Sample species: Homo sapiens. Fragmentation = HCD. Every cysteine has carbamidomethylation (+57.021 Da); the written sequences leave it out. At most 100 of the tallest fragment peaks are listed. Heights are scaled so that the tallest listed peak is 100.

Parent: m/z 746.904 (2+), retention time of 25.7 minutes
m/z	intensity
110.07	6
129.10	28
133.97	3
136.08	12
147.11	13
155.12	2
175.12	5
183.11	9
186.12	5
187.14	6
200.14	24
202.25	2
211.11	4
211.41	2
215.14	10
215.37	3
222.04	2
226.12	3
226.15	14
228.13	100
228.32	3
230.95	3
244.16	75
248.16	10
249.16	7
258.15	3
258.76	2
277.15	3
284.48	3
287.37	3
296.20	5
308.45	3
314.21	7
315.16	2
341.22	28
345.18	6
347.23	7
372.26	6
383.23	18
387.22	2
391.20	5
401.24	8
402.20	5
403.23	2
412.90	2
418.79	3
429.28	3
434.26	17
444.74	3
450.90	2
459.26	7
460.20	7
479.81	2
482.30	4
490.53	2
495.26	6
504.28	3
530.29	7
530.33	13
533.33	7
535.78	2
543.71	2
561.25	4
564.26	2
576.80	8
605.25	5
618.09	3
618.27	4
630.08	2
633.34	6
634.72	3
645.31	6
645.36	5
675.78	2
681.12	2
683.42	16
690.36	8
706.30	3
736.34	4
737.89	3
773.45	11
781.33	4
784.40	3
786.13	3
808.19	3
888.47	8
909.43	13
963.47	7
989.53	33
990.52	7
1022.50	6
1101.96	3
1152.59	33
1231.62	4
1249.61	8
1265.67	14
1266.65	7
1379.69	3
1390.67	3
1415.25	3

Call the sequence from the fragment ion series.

For the precursor at m/z 746.904 in charge state 2+, the neutral mass is 1491.793 Da.

The y ladder begins at 19.018 (water plus a proton) and is read from the C-terminus:
y1 147.11: +128.09 = K
y2 244.16: +97.05 = P
y3 372.26: +128.10 = K
y4 429.28: +57.02 = G
y5 530.33: +101.05 = T
y6 645.36: +115.03 = D
y7 773.45: +128.09 = K
y8 888.47: +115.02 = D
y9 989.53: +101.06 = T
y10 1152.59: +163.06 = Y
y11 1265.67: +113.08 = L/I
What is left from the last y ion to MH+: 227.13 = a gap, perhaps A + R, or L/I + N, or Q + V

b ladder (N-terminus first), start = proton (1.007):
b2 228.13: +227.12 = a gap, perhaps A + R, or L/I + N, or Q + V
b3 341.22: +113.09 = L/I
b4 504.28: +163.06 = Y
b ion 963.47: +459.19 = an unread stretch

What the steps support is <227.12>LYTDKDTGKPK; they leave the rest open. Read L as L or I.

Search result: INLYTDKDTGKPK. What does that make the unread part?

227.12 Da is IN, whose residues add up to 227.127.
Total: 1491.793 Da calculated, 1491.793 Da from the precursor.

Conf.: near certain, 99%
Peak labels: 228.13 -> b2, 244.16 -> y2, 989.53 -> y9, 1152.59 -> y10, 129.10 -> y1-H2O, 341.22 -> b3, 200.14 -> a2, 226.15 -> y2-H2O, 1265.67 -> y11, 530.33 -> y5, 147.11 -> y1, 136.08 -> imm Y, 773.45 -> y7, 888.47 -> y8, 576.80 -> y10^2+, 690.36 -> y12^2+, 460.20 -> int. TDKD, 963.47 -> b8, 249.16 -> int. LY-CO, 345.18 -> int. TDK, 372.26 -> y3, 495.26 -> y9^2+, 633.34 -> y11^2+, 391.20 -> int. NLY, 402.20 -> int. KDTG, 645.36 -> y6, 186.12 -> int. GK, 211.11 -> b2-NH3, 1231.62 -> b11-H2O, 504.28 -> b4, 444.74 -> y8^2+, 277.15 -> int. LY, 737.89 -> precursor-H2O^2+, 429.28 -> y4, 387.22 -> y7^2+